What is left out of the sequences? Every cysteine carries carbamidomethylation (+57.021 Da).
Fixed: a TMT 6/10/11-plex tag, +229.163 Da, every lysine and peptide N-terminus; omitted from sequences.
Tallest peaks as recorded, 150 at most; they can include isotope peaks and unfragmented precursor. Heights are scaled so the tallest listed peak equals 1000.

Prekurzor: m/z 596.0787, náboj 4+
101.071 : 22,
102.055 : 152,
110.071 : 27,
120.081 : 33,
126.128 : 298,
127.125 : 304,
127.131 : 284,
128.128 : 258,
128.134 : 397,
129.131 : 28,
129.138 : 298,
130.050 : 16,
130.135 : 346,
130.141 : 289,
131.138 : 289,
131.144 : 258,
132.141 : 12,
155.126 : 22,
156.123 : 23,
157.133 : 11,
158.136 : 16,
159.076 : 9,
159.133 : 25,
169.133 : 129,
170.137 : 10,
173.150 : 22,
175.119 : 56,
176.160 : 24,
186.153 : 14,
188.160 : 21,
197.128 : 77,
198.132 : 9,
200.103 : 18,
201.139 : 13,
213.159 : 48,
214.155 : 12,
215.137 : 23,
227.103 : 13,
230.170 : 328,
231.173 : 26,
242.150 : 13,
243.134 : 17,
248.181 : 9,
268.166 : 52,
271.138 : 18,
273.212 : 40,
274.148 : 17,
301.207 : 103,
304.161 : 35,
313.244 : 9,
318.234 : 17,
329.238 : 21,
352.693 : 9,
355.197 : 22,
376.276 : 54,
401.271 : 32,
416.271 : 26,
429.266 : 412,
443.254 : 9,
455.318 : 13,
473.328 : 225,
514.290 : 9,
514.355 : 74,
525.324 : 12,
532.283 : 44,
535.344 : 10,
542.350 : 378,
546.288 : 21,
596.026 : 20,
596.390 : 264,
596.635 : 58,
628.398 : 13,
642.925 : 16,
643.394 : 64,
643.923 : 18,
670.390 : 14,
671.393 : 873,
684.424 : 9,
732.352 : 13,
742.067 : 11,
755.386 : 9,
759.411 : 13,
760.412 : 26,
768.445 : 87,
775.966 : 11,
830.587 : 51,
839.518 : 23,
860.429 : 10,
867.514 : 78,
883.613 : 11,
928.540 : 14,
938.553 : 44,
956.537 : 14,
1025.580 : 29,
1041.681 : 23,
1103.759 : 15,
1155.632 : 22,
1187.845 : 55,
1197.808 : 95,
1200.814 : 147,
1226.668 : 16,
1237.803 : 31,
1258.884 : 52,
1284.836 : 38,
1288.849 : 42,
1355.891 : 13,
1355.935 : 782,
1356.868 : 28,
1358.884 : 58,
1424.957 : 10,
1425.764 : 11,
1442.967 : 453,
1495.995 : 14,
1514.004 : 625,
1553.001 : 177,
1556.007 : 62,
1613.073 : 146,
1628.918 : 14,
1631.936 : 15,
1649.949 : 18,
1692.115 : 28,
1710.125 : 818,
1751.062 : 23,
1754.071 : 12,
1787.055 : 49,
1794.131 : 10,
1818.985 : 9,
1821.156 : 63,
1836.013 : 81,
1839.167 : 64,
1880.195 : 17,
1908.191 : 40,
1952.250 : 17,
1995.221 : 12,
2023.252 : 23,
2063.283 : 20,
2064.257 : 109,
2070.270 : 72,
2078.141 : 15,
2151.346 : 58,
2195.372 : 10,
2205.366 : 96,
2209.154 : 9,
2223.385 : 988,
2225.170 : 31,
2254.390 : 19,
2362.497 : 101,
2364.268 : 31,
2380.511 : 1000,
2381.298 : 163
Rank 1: RLEEQAAQHKADIEER
Estimated confidence: 90%
Formula: C95[13C]8H171N29[15N]2O33
Calculated monoisotopic mass: 2380.2865 Da
Matched intensity: 28%
Bonds covered: 9 of 15
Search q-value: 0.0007
What each peak is:
reporter ion: 128.134
reporter ion: 130.135
intact tag: 230.170
reporter ion: 127.125
reporter ion: 126.128
reporter ion: 129.138
reporter ion: 130.141
reporter ion: 131.138
reporter ion: 127.131
reporter ion: 128.128
reporter ion: 131.144
p: 2381.298
immonium E: 102.055
b12: 1836.013
y1: 175.119
y2: 304.161
reporter ion: 129.131
immonium H: 110.071
intact tag M+1: 231.173
immonium Q: 101.071
b8: 1155.632
y4: 546.288
b10: 1649.949
y8: 1226.668
b14: 2078.141
b10-H2O: 1631.936
b6: 956.537
a6: 928.540
y6: 732.352
b3: 628.398
reporter ion M+1: 132.141
y10: 1425.764
b7(2+): 514.290
b12-NH3: 1818.985
b5(2+): 443.254

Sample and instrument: Species of origin: Homo sapiens. Recorded for this sample: material: esophageal biopsy; multiplexed: Barrett's esophagus, paired adjacent normal and non-Barrett's control biopsies. Proteolysis: trypsin. Recorded on Q Exactive HF-X. Note that fragments of known charge are reported as if singly charged.